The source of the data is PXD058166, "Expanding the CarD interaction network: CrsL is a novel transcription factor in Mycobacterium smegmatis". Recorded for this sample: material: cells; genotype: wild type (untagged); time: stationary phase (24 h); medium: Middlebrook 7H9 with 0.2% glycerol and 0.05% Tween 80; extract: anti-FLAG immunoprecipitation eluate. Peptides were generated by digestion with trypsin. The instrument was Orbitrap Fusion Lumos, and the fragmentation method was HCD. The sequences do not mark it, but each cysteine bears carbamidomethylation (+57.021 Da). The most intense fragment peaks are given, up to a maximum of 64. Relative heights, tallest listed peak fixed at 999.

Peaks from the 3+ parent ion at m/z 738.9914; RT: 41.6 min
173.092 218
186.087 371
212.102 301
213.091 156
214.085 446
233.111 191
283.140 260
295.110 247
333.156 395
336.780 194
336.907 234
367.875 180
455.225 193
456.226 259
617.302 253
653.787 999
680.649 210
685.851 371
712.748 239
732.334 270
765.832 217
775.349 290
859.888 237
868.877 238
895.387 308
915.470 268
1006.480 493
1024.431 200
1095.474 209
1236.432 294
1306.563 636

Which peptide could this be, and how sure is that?
  ANFM(ox)WTAAPNAEYDHDFAK | almost certain

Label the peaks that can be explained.
internal TA at 173.09, b2+ at 186.09, internal PN at 212.10, internal APN at 283.14, internal FM(ox) at 295.11, b3+ at 333.16, y5+ at 617.30, y11++ at 653.79, y6+ at 732.33, y14++ at 775.35, y7+ at 895.39, y8+ at 1024.43, y9+ at 1095.47, y11+ at 1306.56

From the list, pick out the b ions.
b2 and b3.

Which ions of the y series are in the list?
y5, y6, y7, y8, y9, y11 and y14.